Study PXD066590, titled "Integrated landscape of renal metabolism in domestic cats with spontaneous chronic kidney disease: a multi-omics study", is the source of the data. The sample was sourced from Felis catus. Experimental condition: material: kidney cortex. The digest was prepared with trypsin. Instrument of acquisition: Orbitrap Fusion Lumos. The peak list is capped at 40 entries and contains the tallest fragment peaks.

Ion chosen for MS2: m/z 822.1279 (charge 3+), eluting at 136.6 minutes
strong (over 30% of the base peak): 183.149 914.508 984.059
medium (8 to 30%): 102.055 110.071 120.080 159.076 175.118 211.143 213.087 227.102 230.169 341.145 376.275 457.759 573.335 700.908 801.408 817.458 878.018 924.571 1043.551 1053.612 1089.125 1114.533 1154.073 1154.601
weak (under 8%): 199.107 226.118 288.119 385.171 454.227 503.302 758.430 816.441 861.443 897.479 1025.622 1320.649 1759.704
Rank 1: TGEPIPDQLLK[TMT6plex]EPPFPLSTR
ID confidence: secure
Competing matches: -
Formula: C110[13C]4H183N26[15N]O33
Monoisotopic mass: 2463.3576 Da
Precursor mass error: +1.7 ppm
Intensity explained: 76%
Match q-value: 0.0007
Protein: 3-hydroxyanthranilate 3,4-dioxygenase (HAAO, A0ABI7XLV2)
Neutral mass: 2463.362 Da
Residues the ladder does not order: T1-G2, P6-D7, Q8-L10, P14-F15, P16-T19
Peak assignments: y(1) at 175.118 | y(5) at 573.335 | y(7) at 817.458 | y(8) at 914.508 | y(8)++ at 457.759 | y(9) at 1043.551 | y(10)++ at 700.908 | y(13)++ at 878.018 | y(15)++ at 984.059 | y(17)++ at 1089.125 | b(2) at 159.076 | b(3) at 288.119 | b(4) at 385.171 | y(8)-NH3 at 897.479 | p-NH3+++ at 816.441 | internal-PI-CO at 183.149 | internal-EP-CO at 199.107 | internal-PI at 211.143 | internal-PD at 213.087 | internal-EP at 227.102 | internal-PDQ at 341.145 | internal-IPDQ at 454.227 | internal-PDQLLK[TMT6plex] at 924.571 | immonium E at 102.055 | immonium F at 120.080 | tag ion at 230.169